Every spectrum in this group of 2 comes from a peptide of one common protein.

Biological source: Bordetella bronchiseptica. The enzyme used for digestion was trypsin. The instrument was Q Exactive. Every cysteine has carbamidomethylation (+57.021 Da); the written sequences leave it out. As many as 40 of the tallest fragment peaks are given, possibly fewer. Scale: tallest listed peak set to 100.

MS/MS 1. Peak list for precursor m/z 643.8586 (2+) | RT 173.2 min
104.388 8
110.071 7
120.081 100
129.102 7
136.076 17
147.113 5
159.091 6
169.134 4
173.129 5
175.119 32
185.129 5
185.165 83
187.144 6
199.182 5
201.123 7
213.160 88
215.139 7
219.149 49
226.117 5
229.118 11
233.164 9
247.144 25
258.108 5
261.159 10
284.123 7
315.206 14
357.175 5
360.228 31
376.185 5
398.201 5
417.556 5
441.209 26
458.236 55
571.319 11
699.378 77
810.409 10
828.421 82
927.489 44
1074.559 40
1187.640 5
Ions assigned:
y1 +R 175.119
y4 +PGE 458.236
y5 +L 571.319
y7 +GA 699.378
y8 +E 828.421
y9 +V 927.489
y10 +F 1074.559
y11 +L 1187.640
b2 +VL 213.160
b3 +F 360.228
y4-NH3 441.209
y8-H2O 810.409
a2 185.165
int. AL 185.129
int. VE-CO 201.123
int. FV-CO 219.149
int. VE 229.118
int. LF-CO 233.164
int. FV 247.144
int. EGA 258.108
int. LF 261.159
int. PGE 284.123
int. VEGA 357.175
int. FVE 376.185
imm(F) 120.081
Proposed sequence: VLFVEGALPGER
P(correct): 99%

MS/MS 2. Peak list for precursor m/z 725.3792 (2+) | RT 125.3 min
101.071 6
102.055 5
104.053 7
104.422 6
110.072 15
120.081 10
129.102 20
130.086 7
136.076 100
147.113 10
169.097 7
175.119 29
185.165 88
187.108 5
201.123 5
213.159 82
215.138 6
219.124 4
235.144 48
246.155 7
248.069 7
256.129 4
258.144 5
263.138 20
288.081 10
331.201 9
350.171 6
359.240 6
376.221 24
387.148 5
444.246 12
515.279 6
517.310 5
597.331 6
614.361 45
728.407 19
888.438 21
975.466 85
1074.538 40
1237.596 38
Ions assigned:
y1 +R 175.119
y2 +A 246.155
y3 +L 359.240
y5 +GT 517.310
y6 +P 614.361
y7 +N 728.407
y8 +C 888.438
y9 +S 975.466
y10 +V 1074.538
y11 +Y 1237.596
b2 +IV 213.159
b3 +Y 376.221
y6-NH3 597.331
a2 185.165
int. VS-H2O 169.097
int. VS 187.108
int. TL 215.138
int. VY-CO 235.144
int. SC 248.069
int. PGT 256.129
int. VY 263.138
int. YVS 350.171
imm(Y) 136.076
Proposed sequence: IVYVSCNPGTLAR
P(correct): 99%

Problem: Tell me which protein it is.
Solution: 23S rRNA (uracil(1939)-C(5))-methyltransferase RlmD (rlmD, Q7WI42).

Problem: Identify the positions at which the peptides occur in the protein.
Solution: VLFVEGALPGER (24-35), IVYVSCNPGTLAR (388-400).

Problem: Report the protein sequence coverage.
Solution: The protein has 466 residues and they cover 25 of them (5%).